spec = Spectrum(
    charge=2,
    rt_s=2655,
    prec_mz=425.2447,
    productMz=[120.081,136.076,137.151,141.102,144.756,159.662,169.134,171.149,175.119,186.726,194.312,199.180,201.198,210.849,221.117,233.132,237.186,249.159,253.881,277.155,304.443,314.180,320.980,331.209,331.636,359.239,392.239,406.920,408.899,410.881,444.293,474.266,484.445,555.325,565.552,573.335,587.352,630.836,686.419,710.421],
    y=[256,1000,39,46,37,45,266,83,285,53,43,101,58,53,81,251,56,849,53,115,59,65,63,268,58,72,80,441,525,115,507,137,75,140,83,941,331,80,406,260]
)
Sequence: YLELGVR (confidence 99%)
Modified residues: none
Calculated mass: 848.4756 Da
Precursor mass error: -0.9 ppm
Bonds covered: 5 of 6
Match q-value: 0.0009
Species: Candidatus Thiodictyon
Precursor neutral mass: 848.475 Da
Order not fixed by the main ion series: G5-V6
Peak assignments:
y(1)	175.12
y(3)	331.21
y(4)	444.29
y(5)	573.34
y(6)	686.42
b(2)	277.16
y(3)-NH3	314.18
y(5)-H2O	555.33
a(2)	249.16
Imm-Y	136.08

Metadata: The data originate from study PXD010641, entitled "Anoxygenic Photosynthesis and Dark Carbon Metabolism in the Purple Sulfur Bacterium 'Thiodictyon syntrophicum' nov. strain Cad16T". Sample species: Candidatus Thiodictyon syntrophicum str. Cad16. Sample conditions: strain: Cad16T; genome: GCA_002813775.1; material: cells from in situ dialysis bag culture; medium: autotrophic Pfennig's medium II; setting: Lake Cadagno chemocline, in situ. Digestion was done with trypsin. Run on Q Exactive, fragmented with HCD.